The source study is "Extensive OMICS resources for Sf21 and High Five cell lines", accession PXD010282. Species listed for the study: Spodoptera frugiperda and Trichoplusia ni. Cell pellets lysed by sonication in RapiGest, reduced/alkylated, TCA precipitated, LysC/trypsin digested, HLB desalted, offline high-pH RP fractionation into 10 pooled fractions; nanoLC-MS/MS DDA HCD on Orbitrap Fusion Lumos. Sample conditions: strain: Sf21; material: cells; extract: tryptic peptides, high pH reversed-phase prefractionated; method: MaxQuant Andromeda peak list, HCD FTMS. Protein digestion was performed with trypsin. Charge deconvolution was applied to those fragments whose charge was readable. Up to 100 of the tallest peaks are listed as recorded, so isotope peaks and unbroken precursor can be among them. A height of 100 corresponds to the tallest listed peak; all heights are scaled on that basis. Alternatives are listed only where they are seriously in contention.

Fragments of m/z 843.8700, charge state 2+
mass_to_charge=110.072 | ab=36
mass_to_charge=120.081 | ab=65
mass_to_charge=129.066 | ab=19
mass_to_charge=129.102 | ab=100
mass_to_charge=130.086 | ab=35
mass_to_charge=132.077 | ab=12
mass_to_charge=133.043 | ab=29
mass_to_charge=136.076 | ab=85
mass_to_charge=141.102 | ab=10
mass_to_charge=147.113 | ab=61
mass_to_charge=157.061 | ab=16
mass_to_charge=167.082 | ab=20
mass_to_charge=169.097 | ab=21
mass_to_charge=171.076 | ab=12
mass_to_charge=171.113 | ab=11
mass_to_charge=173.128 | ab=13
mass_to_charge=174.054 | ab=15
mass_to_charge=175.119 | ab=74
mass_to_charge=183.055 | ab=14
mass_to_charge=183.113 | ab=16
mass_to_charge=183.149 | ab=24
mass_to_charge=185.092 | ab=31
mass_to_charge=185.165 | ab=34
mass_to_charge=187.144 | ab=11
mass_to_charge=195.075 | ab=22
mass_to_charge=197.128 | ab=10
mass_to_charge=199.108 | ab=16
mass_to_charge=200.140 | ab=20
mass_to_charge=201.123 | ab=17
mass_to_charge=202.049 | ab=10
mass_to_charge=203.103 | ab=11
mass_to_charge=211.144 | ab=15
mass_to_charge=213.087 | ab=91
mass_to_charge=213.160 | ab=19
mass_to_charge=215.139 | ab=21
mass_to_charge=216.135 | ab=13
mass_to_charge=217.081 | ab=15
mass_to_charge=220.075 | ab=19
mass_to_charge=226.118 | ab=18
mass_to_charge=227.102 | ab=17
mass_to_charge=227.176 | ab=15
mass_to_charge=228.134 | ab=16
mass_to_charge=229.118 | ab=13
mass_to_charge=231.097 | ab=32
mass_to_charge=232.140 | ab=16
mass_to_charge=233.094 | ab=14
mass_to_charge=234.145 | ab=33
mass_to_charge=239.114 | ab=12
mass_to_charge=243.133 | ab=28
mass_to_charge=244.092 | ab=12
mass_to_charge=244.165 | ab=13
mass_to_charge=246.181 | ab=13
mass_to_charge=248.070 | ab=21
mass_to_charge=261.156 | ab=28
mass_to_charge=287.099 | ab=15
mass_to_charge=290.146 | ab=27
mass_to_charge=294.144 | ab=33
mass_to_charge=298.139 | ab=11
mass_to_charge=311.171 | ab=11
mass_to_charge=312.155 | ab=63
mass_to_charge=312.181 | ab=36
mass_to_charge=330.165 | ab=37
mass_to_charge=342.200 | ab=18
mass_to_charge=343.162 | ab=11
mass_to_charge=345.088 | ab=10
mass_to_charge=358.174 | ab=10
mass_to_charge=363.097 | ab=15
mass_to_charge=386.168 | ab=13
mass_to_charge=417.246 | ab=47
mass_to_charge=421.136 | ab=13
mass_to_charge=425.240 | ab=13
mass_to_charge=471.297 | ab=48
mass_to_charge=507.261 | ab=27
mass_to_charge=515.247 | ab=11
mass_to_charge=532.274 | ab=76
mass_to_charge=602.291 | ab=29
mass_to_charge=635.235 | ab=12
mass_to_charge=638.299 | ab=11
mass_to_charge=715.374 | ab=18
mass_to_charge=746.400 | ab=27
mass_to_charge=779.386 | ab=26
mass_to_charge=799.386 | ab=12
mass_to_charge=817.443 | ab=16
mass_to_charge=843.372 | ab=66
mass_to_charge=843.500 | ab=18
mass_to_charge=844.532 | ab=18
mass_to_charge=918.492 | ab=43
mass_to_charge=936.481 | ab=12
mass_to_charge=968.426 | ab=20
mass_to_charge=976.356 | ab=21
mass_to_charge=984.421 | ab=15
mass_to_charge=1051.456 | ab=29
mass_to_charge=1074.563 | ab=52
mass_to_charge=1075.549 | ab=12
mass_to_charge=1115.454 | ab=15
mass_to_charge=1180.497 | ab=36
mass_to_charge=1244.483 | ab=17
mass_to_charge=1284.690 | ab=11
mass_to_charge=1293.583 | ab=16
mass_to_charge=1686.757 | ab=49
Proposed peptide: ETVIEM[Oxidation]SDQMC[Carbamidomethyl]LSK
ID confidence: highly likely
Modified residues: oxidation on M6 and carbamidomethylation on C11
Explained intensity: 28%
Protein: Translation elongation factor 2 (LOC118265757, A0A9R0CZA2)
Protein positions: 567-580
Order taken from the database: E1-T2, S7-Q9, C11-L12
Annotated peaks:
129.102	y1-H2O
213.087	b2-H2O
312.155	b3-H2O
147.113	y1
330.165	b3
1180.497	b10
130.086	y1-NH3
234.145	y2
231.097	b2
1051.456	y9-CH4SO
133.043	imm C(cam)
507.261	y4
968.426	y8
342.200	int VIE
1244.483	y10
1293.583	y11-CH4SO
1115.454	y9
425.240	b4-H2O
216.135	y2-H2O
203.103	a2
638.299	y5